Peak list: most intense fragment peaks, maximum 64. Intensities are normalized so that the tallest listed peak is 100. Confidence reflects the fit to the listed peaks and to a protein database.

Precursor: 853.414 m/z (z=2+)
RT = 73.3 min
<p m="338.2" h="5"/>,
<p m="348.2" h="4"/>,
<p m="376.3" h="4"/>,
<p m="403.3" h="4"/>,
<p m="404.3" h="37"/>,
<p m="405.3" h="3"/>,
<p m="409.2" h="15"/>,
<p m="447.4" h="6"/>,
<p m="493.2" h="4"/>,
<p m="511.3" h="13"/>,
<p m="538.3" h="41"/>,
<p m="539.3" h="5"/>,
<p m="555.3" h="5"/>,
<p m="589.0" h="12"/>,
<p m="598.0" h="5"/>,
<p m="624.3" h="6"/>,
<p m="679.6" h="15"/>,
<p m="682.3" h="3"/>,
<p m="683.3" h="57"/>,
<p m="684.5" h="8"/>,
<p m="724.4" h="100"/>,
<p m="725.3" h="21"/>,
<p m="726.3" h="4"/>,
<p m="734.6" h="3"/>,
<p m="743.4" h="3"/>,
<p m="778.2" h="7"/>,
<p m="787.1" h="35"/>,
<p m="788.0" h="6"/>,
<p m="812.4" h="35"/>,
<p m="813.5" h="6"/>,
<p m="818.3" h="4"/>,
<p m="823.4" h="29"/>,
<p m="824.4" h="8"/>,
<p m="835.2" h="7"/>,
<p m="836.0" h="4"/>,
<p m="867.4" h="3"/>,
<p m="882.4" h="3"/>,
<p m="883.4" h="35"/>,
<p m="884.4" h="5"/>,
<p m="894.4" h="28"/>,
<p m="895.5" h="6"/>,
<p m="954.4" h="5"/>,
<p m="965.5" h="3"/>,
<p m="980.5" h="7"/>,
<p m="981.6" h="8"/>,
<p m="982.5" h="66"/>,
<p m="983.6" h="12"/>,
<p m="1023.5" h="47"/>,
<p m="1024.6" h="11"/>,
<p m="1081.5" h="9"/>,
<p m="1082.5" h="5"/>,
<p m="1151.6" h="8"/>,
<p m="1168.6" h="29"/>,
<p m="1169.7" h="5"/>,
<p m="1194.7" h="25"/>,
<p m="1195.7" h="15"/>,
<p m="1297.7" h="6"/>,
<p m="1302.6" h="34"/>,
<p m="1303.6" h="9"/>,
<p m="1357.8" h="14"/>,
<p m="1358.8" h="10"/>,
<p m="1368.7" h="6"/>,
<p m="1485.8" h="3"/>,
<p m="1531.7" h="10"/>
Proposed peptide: [+304.2071]-VC[+47.9847]QEAVWEAYR (probable)
Mods: a TMTpro tag on the N-terminus and trioxidation on C2
Molecular formula: C68[13C]7H113N17[15N]2O24S
Calculated mass: 1704.8102 Da
Cleavages seen: 10 of 10
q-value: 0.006
Protein match: Interphotoreceptor matrix proteoglycan 1 (IMPG1, Q17R60)
Residues: 101-111
Protein's organism: Homo sapiens
Neutral mass: 1704.813 Da
Order not fixed by the main ion series: none
Assigned peaks: y2 (338.2); y3 (409.2); y4 (538.3); y5 (724.4); y6 (823.4); y7 (894.4); y8 (1023.5); y10 (1302.6); b1 (404.3); b2 (555.3); b3 (683.3); b4 (812.4); b5 (883.4); b6 (982.5); b7 (1168.6); b8 (1297.7); b9 (1368.7); b10 (1531.7); b6-NH3 (965.5); a1 (376.3); a6 (954.4); b1 13C (405.3); y4 13C (539.3); b3 13C (684.5); y5 13C (725.3); b4 13C (813.5); y6 13C (824.4); b5 13C (884.4); y7 13C (895.5); b6 13C (983.6); y8 13C (1024.6); b7 13C (1169.7); y10 13C (1303.6)

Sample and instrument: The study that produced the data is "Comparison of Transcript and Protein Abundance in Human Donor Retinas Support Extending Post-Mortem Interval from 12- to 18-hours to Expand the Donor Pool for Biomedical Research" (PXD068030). Origin (species): Homo sapiens. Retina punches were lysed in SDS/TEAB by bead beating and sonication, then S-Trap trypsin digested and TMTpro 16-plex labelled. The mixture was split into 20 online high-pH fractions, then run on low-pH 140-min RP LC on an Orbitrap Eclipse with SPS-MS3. Sample details: material: retina (macular punch inferior to fovea); mixed in multiplex: post-mortem interval 12 h and 18 h, 7 donors; fraction: high pH fraction 21% acetonitrile. Digestion: trypsin. The measurements used Orbitrap Eclipse as the mass spectrometer and CID for fragmentation. Fragment masses are of low resolution, good to about 0.5 m/z.